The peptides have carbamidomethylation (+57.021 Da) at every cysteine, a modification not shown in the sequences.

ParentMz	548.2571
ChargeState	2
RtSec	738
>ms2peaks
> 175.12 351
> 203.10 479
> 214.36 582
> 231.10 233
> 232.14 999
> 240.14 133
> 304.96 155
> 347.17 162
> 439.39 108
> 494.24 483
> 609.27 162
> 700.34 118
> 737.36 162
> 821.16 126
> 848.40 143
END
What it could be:
1. TEQKDFDGR [very strong]
Elemental formula: C45H70N14O18
Theoretical neutral mass: 1094.4993 Da
Error: +0.4 ppm
Matched intensity: 72%
Cleavages seen: 7 of 8
Taxon: Mycobacterium tuberculosis
Measured neutral mass: 1094.500 Da
Stretches of unproven order: T1-E2
Peaks accounted for:
* 175.12 = y1
* 203.10 = a2
* 231.10 = b2
* 232.14 = y2
* 347.17 = y3
* 494.24 = y4
* 609.27 = y5
* 737.36 = y6
* 848.40 = y7-NH3

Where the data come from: The sample was sourced from Mycobacterium tuberculosis. Proteogenomic and multi-omics characterisation of Mycobacterium tuberculosis strain RUS_B0, a representative of the Beijing B0/W148 cluster, compared with reference strain H37Rv. Label-free proteomics of cultured cells was combined with genome and RNA-seq data to find expression differences, correct gene start sites and identify new genes; the H37Rv proteome came from a separate dataset. Conditions of this sample: material: cells; medium: Middlebrook 7H9 with OADC; extract: whole-cell lysate, in-gel trypsin digest. The digestion used trypsin. Data acquired on Q Exactive.